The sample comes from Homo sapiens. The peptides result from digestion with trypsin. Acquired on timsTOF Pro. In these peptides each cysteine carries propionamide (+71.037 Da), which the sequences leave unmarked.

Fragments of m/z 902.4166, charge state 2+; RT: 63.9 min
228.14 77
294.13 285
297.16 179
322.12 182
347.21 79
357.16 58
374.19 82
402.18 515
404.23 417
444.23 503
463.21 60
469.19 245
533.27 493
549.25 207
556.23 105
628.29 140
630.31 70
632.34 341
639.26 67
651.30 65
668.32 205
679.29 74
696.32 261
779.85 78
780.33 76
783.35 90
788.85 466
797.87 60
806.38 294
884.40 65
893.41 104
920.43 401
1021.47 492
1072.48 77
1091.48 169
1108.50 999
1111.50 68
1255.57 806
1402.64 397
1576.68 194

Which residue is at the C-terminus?
The residue is arginine (R).

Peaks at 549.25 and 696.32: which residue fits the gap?
The peaks are 147.07 apart, matching phenylalanine (F) with residue mass 147.07.

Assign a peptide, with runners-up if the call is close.
NICFFSTNCVEGTAR - 99%

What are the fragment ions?
mz,ion
228.14,b2+
294.13,internal-CF-CO
322.12,internal-CF
347.21,y3+
374.19,a3+
402.18,b3+
404.23,y4+
469.19,internal-CFF
533.27,y5+
549.25,b4+
556.23,internal-CFFS
628.29,y11++
632.34,y6+
668.32,a5+
679.29,b5-NH3+
696.32,b5+
779.85,y13-H2O++
780.33,y13-NH3++
783.35,b6+
788.85,y13++
806.38,y7+
884.40,b7+
893.41,precursor-H2O++
920.43,y8+
1021.47,y9+
1091.48,y10-NH3+
1108.50,y10+
1255.57,y11+
1402.64,y12+
1576.68,y13+

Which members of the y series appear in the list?
y3, y4, y5, y6, y7, y8, y9, y10, y11, y12 and y13.

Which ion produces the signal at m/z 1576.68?
m/z 1576.68 is y13+: the last 13 residues (CFFSTNCVEGTAR), charge 1+.

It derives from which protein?
Sodium/potassium-transporting ATPase subunit alpha-2 (ATP1A2, P50993), residues 239 to 253; number of other genes with the same peptide: 1.

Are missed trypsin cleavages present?
No, none.